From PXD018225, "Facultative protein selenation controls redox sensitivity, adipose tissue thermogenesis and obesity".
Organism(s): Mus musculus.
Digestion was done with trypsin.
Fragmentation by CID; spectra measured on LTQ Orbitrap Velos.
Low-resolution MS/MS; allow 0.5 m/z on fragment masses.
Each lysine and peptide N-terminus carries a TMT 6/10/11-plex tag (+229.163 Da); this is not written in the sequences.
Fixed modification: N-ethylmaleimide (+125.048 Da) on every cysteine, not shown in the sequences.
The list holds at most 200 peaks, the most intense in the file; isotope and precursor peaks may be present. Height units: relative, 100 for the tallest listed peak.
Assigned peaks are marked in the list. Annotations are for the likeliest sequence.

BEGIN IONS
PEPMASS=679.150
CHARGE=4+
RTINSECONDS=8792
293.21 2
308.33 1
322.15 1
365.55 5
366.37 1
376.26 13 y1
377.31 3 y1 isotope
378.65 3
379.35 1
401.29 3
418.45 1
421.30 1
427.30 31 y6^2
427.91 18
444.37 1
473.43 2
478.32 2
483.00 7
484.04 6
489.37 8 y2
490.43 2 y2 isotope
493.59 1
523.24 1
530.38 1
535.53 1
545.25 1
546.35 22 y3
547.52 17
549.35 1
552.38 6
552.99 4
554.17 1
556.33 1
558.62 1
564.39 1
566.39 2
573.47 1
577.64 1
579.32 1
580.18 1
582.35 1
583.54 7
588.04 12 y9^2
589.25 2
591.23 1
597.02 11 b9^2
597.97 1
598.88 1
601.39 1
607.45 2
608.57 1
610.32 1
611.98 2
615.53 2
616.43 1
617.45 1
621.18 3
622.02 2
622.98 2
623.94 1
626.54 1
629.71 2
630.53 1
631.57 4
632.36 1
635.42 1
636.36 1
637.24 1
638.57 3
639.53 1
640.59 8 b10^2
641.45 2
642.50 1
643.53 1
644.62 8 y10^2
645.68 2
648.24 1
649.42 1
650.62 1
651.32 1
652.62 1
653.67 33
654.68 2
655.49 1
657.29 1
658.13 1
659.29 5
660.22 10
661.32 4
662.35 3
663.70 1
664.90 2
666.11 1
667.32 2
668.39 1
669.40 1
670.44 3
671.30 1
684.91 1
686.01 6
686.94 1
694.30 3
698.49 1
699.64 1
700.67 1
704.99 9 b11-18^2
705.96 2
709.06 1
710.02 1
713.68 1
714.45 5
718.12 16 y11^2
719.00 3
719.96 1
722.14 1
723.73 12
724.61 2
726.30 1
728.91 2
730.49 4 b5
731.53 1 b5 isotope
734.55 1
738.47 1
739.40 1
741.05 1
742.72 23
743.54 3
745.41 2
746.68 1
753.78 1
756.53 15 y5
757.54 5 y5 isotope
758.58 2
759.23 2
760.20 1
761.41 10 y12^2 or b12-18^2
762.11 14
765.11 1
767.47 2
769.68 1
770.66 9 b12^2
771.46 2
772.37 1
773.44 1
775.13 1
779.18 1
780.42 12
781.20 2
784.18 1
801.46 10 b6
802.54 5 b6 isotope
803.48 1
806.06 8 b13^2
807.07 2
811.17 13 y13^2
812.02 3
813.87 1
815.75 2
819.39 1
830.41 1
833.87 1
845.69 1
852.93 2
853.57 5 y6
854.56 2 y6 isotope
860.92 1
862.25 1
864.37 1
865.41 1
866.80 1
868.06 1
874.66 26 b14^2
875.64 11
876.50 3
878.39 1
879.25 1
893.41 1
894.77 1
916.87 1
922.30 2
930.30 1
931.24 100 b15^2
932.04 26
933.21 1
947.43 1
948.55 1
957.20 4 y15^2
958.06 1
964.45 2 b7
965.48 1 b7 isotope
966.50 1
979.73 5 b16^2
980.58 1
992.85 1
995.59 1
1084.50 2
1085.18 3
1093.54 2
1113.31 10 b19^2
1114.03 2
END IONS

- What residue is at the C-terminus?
  That is lysine (K).

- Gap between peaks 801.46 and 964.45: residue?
  Subtraction gives 162.99, which matches the residue mass of tyrosine (Y) (163.06).

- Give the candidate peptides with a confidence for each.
  TISQAAYEVSFLAHIPPLGLK
Confidence: near certain, 99%

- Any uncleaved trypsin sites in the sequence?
  Missed cleavages: none.